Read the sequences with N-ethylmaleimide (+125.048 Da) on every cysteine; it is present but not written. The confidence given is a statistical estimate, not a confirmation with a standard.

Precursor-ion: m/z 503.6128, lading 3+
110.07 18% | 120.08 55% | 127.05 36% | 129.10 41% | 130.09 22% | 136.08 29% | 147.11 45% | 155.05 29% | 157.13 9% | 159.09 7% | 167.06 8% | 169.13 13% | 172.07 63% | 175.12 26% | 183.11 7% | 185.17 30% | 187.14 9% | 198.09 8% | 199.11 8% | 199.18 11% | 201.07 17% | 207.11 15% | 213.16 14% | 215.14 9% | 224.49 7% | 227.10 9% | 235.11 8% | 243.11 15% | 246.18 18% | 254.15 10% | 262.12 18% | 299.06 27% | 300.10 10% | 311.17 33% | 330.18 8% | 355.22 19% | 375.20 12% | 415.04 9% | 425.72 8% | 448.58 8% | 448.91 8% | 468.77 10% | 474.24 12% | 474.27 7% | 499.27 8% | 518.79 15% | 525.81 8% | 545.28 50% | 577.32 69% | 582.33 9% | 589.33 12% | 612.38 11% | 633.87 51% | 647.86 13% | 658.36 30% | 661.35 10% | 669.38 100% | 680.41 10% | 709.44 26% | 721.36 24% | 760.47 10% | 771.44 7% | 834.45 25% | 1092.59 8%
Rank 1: GNAIRPELLACVK
Match confidence: 99%
Mods: only the fixed ones; Calculated mass: 1507.8181 Da; Error: -1.0 ppm; Intensity explained: 50%; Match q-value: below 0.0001; Neutral mass: 1507.817 Da
Fragment annotation:
110.07 18% (unassigned) | 120.08 55% (unassigned) | 127.05 36% (unassigned) | 129.10 41% (y1-H2O) | 130.09 22% (y1-NH3) | 136.08 29% (unassigned) | 147.11 45% (y1) | 155.05 29% (b2-NH3) | 157.13 9% (unassigned) | 159.09 7% (unassigned) | 167.06 8% (unassigned) | 169.13 13% (unassigned) | 172.07 63% (b2) | 175.12 26% (unassigned) | 183.11 7% (unassigned) | 185.17 30% (unassigned) | 187.14 9% (unassigned) | 198.09 8% (unassigned) | 199.11 8% (PE-CO internal) | 199.18 11% (unassigned) | 201.07 17% (unassigned) | 207.11 15% (unassigned) | 213.16 14% (unassigned) | 215.14 9% (unassigned) | 224.49 7% (unassigned) | 227.10 9% (PE internal) | 235.11 8% (unassigned) | 243.11 15% (b3) | 246.18 18% (y2) | 254.15 10% (unassigned) | 262.12 18% (unassigned) | 299.06 27% (unassigned) | 300.10 10% (AC internal) | 311.17 33% (unassigned) | 330.18 8% (unassigned) | 355.22 19% (unassigned) | 375.20 12% (unassigned) | 415.04 9% (unassigned) | 425.72 8% (unassigned) | 448.58 8% (unassigned) | 448.91 8% (unassigned) | 468.77 10% (unassigned) | 474.24 12% (y3) | 474.27 7% (b9-NH3 2+) | 499.27 8% (y8 2+) | 518.79 15% (unassigned) | 525.81 8% (unassigned) | 545.28 50% (y4) | 577.32 69% (y9 2+) | 582.33 9% (unassigned) | 589.33 12% (unassigned) | 612.38 11% (unassigned) | 633.87 51% (y10 2+) | 647.86 13% (unassigned) | 658.36 30% (y5) | 661.35 10% (unassigned) | 669.38 100% (y11 2+) | 680.41 10% (unassigned) | 709.44 26% (unassigned) | 721.36 24% (b7-NH3) | 760.47 10% (unassigned) | 771.44 7% (y6) | 834.45 25% (b8-NH3) | 1092.59 8% (unassigned)

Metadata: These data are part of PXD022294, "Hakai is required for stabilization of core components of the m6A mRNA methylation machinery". Sample organism: Drosophila melanogaster. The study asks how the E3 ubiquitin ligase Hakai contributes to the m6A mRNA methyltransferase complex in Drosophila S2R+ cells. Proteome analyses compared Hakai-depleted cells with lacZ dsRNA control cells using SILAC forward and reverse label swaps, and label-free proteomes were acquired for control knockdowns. Sample conditions: strain: S2R+; material: cells; genotype: control knockdown (lacZ dsRNA). Proteins were cut into peptides with trypsin. Spectra from Q Exactive Plus, fragmentation method HCD.